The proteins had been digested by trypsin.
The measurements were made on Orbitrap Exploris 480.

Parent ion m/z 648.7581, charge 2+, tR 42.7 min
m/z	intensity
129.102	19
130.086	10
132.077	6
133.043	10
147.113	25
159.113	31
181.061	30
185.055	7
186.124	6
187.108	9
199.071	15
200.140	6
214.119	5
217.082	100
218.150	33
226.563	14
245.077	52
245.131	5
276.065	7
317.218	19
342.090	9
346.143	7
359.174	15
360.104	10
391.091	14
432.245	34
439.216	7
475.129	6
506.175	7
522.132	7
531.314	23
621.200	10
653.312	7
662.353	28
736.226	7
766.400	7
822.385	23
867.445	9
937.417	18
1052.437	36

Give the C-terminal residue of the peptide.
Lysine, K.

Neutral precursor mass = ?
Mass (neutral) 1295.502 Da, computed as (m/z − 1.00728) × 2.

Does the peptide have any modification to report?
Yes. Mods: carbamidomethylation on C5.

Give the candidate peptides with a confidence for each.
DEDDC[+57.0215]MVDVAK 99%

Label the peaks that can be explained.
129.102 is y1-H2O, 130.086 is y1-NH3, 133.043 is imm. C(cam), 147.113 is y1, 200.140 is y2-H2O, 217.082 is a2, 218.150 is y2, 245.077 is b2, 276.065 is DC[+57.0215] internal, 317.218 is y3, 342.090 is b3-H2O, 346.143 is MVD internal, 360.104 is b3, 391.091 is DDC[+57.0215] internal, 432.245 is y4, 475.129 is b4, 506.175 is DC[+57.0215]MV internal, 522.132 is DDC[+57.0215]M internal, 531.314 is y5, 662.353 is y6, 822.385 is y7, 937.417 is y8, 1052.437 is y9

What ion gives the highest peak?
The ion observed at m/z 217.082 is a2. It represents the first 2 residues (DE), charge 1+, minus CO.

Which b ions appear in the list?
b2, b3 and b4.